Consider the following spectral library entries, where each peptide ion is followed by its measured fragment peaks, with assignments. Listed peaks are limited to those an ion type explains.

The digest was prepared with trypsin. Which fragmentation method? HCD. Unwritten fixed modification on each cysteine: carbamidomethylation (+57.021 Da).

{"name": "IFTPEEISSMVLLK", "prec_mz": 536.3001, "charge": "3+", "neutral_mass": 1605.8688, "mass": [120.081, 129.103, 130.086, 147.113, 233.166, 260.197, 261.161, 288.103, 306.112, 310.142, 318.148, 328.152, 344.199, 356.146, 362.209, 373.281, 380.228, 405.182, 431.231, 457.193, 469.233, 472.351, 603.387, 690.428, 699.336, 717.347, 777.456], "I": [999, 295, 230, 436, 298, 359, 324, 181, 157, 113, 202, 150, 78, 860, 184, 364, 80, 295, 140, 138, 200, 201, 143, 339, 267, 204, 767], "ion": ["immonium F", "y1-H2O", "y1-NH3", "y1", "a2", "y2", "b2", "int SSM-H2O", "int SSM", "int TPE-H2O", "int SMV", "int TPE", "b3-H2O", "int PEE", "b3", "y3", "y7-H2O 2+", "int SSMV", "int SMVL", "int TPEE", "int PEEI", "y4", "y5", "y6", "b6-H2O", "b6", "y7"]}
Probability: 99%

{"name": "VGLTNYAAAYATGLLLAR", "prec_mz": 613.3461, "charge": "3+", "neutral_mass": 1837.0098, "mass": [129.102, 136.076, 143.118, 155.082, 159.077, 171.113, 173.093, 175.119, 187.144, 197.129, 199.181, 207.113, 215.139, 216.098, 227.176, 229.131, 235.108, 246.157, 250.119, 254.150, 272.160, 278.114, 284.197, 306.147, 342.212, 349.150, 359.241, 371.229, 379.164, 385.246, 472.325, 480.288, 485.274, 585.409, 642.432, 648.338, 719.378, 743.479, 773.389, 790.410, 796.504, 814.517, 843.438, 844.420, 861.447, 959.576, 977.584, 1030.610, 1048.616, 1101.646, 1119.653, 1172.678], "I": [44, 999, 82, 43, 36, 64, 57, 280, 188, 37, 69, 145, 78, 73, 70, 37, 121, 125, 40, 42, 81, 63, 81, 44, 40, 39, 308, 40, 45, 38, 408, 50, 53, 192, 711, 62, 41, 734, 68, 88, 105, 390, 56, 98, 195, 92, 116, 73, 68, 79, 57, 45], "ion": ["a2", "immonium Y", "int GL-CO", "int AT-H2O", "int TG", "int GL", "int AT", "y1", "int LT-CO", "int LT-H2O", "int LL-CO", "int YA-CO", "int LT", "int TN", "int LL", "y2-NH3", "int YA", "y2", "int NY-CO", "int GLT-H2O", "int GLT", "int NY", "int GLL", "int YAA", "y3-NH3", "int NYA", "y3", "b4", "int TNY", "int TGLL", "y4", "y9-H2O 2+", "b5", "y5", "y6", "b6", "b7", "y7", "b8-NH3", "b8", "y8-H2O", "y8", "b9-H2O", "b9-NH3", "b9", "y9-H2O", "y9", "y10-H2O", "y10", "y11-H2O", "y11", "y12-H2O"]}
Probability: 99%

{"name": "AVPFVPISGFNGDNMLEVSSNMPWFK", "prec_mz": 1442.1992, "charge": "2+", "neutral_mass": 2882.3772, "mass": [211.144, 217.134, 245.129, 256.145, 268.166, 284.140, 294.182, 298.177, 344.197, 355.199, 387.239, 415.234, 431.209, 441.250, 480.263, 486.308, 502.267, 514.303, 554.335, 577.314, 616.311, 708.354, 822.397, 909.430, 996.461, 1095.530, 1176.546, 1177.039, 1185.551, 1224.574, 1337.660, 1357.149, 1468.690, 1582.740, 1697.765, 1754.788, 1868.824, 2159.965, 2353.074, 2370.098], "I": [45, 497, 999, 53, 124, 130, 133, 50, 685, 32, 120, 526, 68, 57, 47, 94, 52, 178, 46, 607, 65, 104, 77, 111, 379, 169, 30, 52, 139, 170, 112, 56, 56, 145, 35, 113, 107, 154, 93, 512], "ion": ["int PI", "int PF-CO", "int PF", "int PW-CO", "b3", "int PW", "y2", "int PIS", "int VPF", "int PISG", "a4", "b4", "int PWF", "int PFVP", "y3", "a5", "int PISGF", "b5", "int PFVPI", "y4", "int PISGFN", "y5", "y6", "y7", "y8", "y9", "y21-H2O 2+", "y21-NH3 2+", "y21 2+", "y10", "y11", "y24 2+", "y12", "y13", "y14", "y15", "y16", "y19", "y21-NH3", "y21"]}
Probability: 99%

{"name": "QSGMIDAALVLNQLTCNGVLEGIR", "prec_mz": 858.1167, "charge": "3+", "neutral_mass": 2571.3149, "mass": [213.160, 216.098, 228.134, 243.109, 258.109, 273.120, 332.102, 345.225, 356.193, 371.193, 386.150, 387.133, 404.159, 474.268, 500.217, 517.245, 587.352, 614.257, 615.247, 632.268, 671.349, 685.291, 686.288, 686.420, 703.305, 743.443, 756.335, 757.324, 774.346, 840.455, 869.418, 887.429, 968.489, 986.498, 1000.487, 1017.515, 1099.587, 1100.559, 1101.542, 1118.563, 1214.629, 1231.648, 1341.679, 1342.684, 1359.705, 1456.730, 1473.748, 1569.808, 1586.844], "I": [56, 72, 97, 166, 82, 88, 51, 420, 177, 113, 78, 157, 73, 257, 88, 55, 475, 78, 86, 45, 69, 71, 125, 97, 72, 320, 165, 198, 276, 70, 174, 282, 124, 186, 95, 511, 47, 64, 114, 999, 96, 416, 46, 108, 141, 83, 225, 70, 100], "ion": ["int LV", "b2", "int LN", "int NQ", "int DAA", "b3", "int CNG", "y3", "int LNQ", "int IDAA", "b4-H2O", "b4-NH3", "b4", "y4", "b5-NH3", "b5", "y5", "b6-H2O", "b6-NH3", "b6", "y12-H2O 2+", "b7-H2O", "b7-NH3", "y6", "b7", "y7", "b8-H2O", "b8-NH3", "b8", "y8-NH3", "b9-H2O", "b9", "b10-H2O", "b10", "y9-NH3", "y9", "b11", "y10-H2O", "y10-NH3", "y10", "y11-NH3", "y11", "b13", "y12-NH3", "y12", "y13-NH3", "y13", "y14-NH3", "y14"]}
Probability: 99%

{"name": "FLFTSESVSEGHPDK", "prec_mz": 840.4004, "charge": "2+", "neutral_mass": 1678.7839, "mass": [120.081, 129.102, 130.087, 147.113, 217.082, 221.129, 231.114, 233.165, 249.123, 261.160, 262.139, 359.193, 362.209, 408.229, 411.163, 478.235, 496.250, 553.275, 586.268, 627.782, 682.315, 701.813, 710.324, 769.348, 868.413, 955.450, 1066.479, 1084.490, 1153.511, 1171.525, 1254.549, 1272.573, 1401.629, 1402.641, 1419.644], "I": [948, 44, 66, 61, 49, 117, 46, 999, 114, 743, 88, 519, 56, 106, 67, 68, 47, 195, 111, 48, 72, 49, 104, 394, 139, 328, 60, 212, 45, 452, 56, 448, 56, 64, 357], "ion": ["immonium F", "y1-H2O", "y1-NH3", "y1", "int SE", "int FT-CO", "int FT-H2O", "a2", "int FT", "b2", "y2", "y3", "int LFT", "b3", "int SEGH", "y9 2+", "y4", "y5", "y11 2+", "y12-H2O 2+", "y6", "y13-NH3 2+", "y13 2+", "y7", "y8", "y9", "y10-H2O", "y10", "y11-H2O", "y11", "y12-H2O", "y12", "y13-H2O", "y13-H2O isotope", "y13"]}
Probability: 99%